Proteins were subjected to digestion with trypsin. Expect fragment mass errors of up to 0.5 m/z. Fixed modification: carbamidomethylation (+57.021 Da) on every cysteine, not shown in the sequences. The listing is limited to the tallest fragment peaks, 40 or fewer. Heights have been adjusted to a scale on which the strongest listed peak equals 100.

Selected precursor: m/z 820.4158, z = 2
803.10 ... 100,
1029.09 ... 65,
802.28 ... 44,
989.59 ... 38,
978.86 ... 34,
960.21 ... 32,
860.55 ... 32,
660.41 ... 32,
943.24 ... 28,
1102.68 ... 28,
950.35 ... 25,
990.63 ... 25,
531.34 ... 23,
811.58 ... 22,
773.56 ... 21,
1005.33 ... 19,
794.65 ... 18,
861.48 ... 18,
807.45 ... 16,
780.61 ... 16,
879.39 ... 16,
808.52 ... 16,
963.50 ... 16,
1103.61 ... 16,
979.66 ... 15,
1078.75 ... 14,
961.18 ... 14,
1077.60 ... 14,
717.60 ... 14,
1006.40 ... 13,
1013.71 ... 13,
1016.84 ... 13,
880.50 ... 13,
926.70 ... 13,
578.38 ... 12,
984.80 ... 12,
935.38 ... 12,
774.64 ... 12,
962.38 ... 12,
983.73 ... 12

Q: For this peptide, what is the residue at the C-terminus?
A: Residue: arginine (R).

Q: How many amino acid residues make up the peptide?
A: The peptide is 13 residues long.

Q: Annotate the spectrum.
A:
y4 531.34
y5 +E 660.41
y6 +L 773.56
y7 +S 860.55
y8 +E 989.59
y9 +L 1102.68
b6 780.61
b8-NH3 963.50
parent-H2O++ 811.58
y6 isotope 774.64
y7 isotope 861.48
y8 isotope 990.63
y9 isotope 1103.61

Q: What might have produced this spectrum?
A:
#1 YNFLLESLEDLQR | 0.99

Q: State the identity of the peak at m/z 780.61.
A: m/z 780.61 is labelled b6, which refers to the first 6 residues (YNFLLE), charge 1+.

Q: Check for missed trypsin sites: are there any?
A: No site was missed.

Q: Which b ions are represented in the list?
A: b6.

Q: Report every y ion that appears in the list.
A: y4, y5, y6, y7, y8 and y9.